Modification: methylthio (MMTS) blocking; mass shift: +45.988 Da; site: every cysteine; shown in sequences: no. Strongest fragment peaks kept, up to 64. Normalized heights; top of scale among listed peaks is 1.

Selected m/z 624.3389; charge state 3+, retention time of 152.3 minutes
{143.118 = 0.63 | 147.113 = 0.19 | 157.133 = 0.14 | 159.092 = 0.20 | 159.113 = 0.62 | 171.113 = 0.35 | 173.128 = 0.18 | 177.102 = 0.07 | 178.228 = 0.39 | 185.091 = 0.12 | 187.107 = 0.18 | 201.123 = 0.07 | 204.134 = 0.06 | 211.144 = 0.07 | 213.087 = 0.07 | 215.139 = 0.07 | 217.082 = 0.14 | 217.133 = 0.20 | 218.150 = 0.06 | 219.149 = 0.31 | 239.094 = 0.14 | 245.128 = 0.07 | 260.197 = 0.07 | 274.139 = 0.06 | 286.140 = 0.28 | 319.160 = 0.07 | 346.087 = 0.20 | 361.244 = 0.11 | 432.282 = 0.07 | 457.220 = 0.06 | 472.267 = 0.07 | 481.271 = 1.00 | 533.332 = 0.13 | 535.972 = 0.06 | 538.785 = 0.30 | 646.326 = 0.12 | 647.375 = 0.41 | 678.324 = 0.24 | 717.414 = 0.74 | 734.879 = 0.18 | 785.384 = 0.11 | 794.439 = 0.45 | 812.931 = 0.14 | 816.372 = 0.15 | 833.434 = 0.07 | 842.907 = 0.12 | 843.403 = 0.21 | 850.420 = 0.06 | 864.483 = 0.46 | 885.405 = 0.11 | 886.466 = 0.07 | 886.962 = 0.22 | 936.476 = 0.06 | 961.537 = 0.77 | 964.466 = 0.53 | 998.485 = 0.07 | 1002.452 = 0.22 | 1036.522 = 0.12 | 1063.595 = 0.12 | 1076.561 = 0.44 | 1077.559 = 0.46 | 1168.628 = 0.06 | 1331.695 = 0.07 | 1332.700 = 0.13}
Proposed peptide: VFGVHYFNIFNTATLK - 0.90
Modified residues: none; Precursor error: +9.1 ppm; Share of listed intensity explained: 25%; Bond coverage: 14 of 15; Source protein: RecQ-like DNA helicase BLM (Blm, O88700); Residues: 1237-1252
Explained peaks:
147.113  y1+
219.149  a2+
260.197  y2+
274.139  internal TAT
361.244  y3+
432.282  y4+
457.220  internal GVHY
533.332  y5+
647.375  y6+
734.879  y12++
794.439  y7+
812.931  y14++
850.420  b7+
886.466  y15++
936.476  a8+
964.466  b8+
1077.559  b9+
1168.628  y10+
1331.695  y11+

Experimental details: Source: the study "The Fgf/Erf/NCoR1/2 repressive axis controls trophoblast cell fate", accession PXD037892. Material from Mus musculus was analysed. Conditions of this sample: strain: TSGFP trophoblast stem cell line; material: trophoblast stem cells; genotype: Tbl1x-3xFlag overexpression; treatment: PD0325901; dose: 3 µM; extract: anti-FLAG co-immunoprecipitation of nuclear extract, on-bead digest; method: Orbitrap Fusion Lumos. Proteins were subjected to digestion with trypsin. Fragmentation: HCD.